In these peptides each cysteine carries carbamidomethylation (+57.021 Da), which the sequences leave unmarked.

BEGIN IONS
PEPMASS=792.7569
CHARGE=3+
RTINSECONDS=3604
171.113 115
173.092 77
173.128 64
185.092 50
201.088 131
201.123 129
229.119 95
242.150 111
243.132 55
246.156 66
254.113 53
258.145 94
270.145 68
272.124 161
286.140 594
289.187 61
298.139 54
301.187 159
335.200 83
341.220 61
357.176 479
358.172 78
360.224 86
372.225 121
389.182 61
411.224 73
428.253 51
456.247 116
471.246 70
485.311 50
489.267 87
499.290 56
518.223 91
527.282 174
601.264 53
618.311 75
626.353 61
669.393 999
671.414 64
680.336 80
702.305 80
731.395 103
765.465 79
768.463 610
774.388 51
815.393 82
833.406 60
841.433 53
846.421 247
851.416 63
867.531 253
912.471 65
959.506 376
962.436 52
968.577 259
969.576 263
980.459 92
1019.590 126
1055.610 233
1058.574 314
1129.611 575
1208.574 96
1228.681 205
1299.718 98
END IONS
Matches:
1. EAAYTTTLELDLSTVVPSLAGPK [99%]
Mods: none
Elemental formula: C106H174N24O37
Explained intensity: 42%
Bond coverage: 13 of 22
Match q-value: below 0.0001
Source protein: Aconitate hydratase A (acnA, Q0RP21)
Location: 349-371
Organism: Frankia alni
Measured neutral mass: 2375.249 Da
Ion assignments: a2 173.092, b2 201.088, int(LAG) 242.150, b3-H2O 254.113, b3 272.124, y3 301.187, y7 2+ 335.200, y4 372.225, int(LELD) 471.246, y5 485.311, b5-H2O 518.223, y7 669.393, y8 768.463, b8-H2O 833.406, b8 851.416, y9 867.531, y10 968.577, y10 isotope 969.576, b9 980.459, y11 1055.610, b11 1208.574

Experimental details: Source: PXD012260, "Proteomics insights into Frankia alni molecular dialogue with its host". Species of origin: Frankia alni ACN14a. The sample: strain: ACN14a. Peptides were produced with trypsin as the protease. Note that the instrument was Q Exactive.